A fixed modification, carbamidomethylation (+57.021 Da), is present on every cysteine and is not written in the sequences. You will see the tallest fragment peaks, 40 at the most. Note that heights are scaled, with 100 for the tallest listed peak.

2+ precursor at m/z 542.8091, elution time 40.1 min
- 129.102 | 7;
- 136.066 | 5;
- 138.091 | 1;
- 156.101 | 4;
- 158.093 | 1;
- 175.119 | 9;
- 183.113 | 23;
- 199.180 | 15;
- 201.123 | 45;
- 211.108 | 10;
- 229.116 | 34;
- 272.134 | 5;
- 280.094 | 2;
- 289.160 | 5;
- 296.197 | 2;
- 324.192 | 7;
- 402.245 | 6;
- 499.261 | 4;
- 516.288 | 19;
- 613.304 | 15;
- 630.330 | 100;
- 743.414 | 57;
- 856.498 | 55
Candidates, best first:
1. EVLINNINR	secure
Precursor mass error: -0.0 ppm
Matched intensity: 86%
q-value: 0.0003
Organism: Homo sapiens
Measured neutral mass: 1083.604 Da
Stretches of unproven order: E1-V2
Peak identities: 630.330 [y5], 743.414 [y6], 856.498 [y7], 201.123 [a2], 229.116 [b2], 516.288 [y4], 613.304 [y5-NH3], 211.108 [b2-H2O], 175.119 [y1], 324.192 [b3-H2O], 402.245 [y3], 272.134 [y2-NH3], 289.160 [y2], 499.261 [y4-NH3], 158.093 [y1-NH3]

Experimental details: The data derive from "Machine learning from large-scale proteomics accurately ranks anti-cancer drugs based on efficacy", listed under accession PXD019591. Taxonomy: Homo sapiens. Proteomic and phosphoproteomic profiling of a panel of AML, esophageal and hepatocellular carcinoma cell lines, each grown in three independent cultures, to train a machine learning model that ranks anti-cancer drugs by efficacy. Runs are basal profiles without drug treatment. Experimental condition: material: cancer cell line. Proteolytic enzyme: trypsin. The data come from Q Exactive Plus.